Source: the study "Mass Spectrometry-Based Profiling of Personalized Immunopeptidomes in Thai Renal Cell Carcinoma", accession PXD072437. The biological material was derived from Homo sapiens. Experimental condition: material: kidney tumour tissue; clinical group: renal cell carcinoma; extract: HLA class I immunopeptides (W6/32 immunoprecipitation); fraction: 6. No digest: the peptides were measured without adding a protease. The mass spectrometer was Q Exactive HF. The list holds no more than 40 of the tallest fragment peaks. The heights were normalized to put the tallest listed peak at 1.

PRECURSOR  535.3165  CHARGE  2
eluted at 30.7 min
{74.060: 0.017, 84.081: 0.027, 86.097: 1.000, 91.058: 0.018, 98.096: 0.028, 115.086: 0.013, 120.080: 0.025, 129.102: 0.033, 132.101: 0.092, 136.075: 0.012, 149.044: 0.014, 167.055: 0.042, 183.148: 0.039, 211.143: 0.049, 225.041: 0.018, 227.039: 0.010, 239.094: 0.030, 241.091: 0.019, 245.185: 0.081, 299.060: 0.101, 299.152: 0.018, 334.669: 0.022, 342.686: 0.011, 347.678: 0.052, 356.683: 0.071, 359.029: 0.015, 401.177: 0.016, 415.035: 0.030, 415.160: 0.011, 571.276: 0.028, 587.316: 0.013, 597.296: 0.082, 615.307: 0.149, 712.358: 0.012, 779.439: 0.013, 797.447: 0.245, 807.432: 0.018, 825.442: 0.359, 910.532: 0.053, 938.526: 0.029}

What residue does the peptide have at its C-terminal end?
That is leucine or isoleucine (L/I).

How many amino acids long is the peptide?
9 residues long.

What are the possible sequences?
* ERDLTPLIL, probability 0.98

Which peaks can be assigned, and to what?
74.060 = imm(T), 86.097 = imm(L/I), 132.101 = y1, 183.148 = int. PL-CO, 211.143 = int. PL, 245.185 = y2, 299.152 = b5-H2O^2, 347.678 = b6-H2O^2, 356.683 = b6^2, 401.177 = b3, 587.316 = a5, 597.296 = b5-H2O, 615.307 = b5, 712.358 = b6, 797.447 = a7, 807.432 = b7-H2O, 825.442 = b7, 910.532 = a8, 938.526 = b8

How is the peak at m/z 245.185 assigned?
At m/z 245.185 the ion is y2, which denotes the last 2 residues (IL), charge 1+.

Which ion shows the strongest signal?
The peak at m/z 86.097 belongs to imm(L/I), i.e. the immonium ion of leucine or isoleucine.